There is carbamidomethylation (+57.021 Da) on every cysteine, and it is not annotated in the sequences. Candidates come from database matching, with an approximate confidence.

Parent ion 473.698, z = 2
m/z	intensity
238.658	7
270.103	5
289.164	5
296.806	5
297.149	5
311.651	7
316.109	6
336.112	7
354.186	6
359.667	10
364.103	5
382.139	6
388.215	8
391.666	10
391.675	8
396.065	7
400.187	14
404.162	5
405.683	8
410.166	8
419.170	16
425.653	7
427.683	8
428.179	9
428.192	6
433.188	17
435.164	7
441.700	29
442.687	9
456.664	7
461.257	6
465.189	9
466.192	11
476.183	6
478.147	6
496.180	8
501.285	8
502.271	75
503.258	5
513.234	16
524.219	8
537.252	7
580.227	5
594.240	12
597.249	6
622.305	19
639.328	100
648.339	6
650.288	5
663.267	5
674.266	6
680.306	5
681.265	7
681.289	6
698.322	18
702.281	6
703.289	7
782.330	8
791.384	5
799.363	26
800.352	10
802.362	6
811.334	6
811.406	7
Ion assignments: 289.164: y2 | 311.651: y5-NH3^2+ | 391.675: y6-NH3^2+ | 400.187: y6^2+ | 465.189: precursor-NH3^2+ | 502.271: y4 | 622.305: y5-NH3 | 639.328: y5 | 782.330: y6-NH3 | 799.363: y6
Interpretation: M[Oxidation]CHNVNR, fairly high, 95%
Matched intensity: 39% | Cleavages seen: 4 of 6 | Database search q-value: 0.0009 | Protein: GMP synthase [glutamine-hydrolyzing] (GMPS, P49915) | Protein's organism: Homo sapiens | Neutral mass: 945.381 Da | Residues the ladder does not order: N4-V5, N6-R7

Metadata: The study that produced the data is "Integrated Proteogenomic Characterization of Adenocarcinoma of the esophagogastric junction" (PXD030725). Origin (species): Homo sapiens. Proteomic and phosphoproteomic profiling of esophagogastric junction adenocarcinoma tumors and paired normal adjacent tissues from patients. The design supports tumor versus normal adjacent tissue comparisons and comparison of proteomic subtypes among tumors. Sample details: material: esophagogastric junction tissue. Enzyme: trypsin. Spectrometer: autoflex.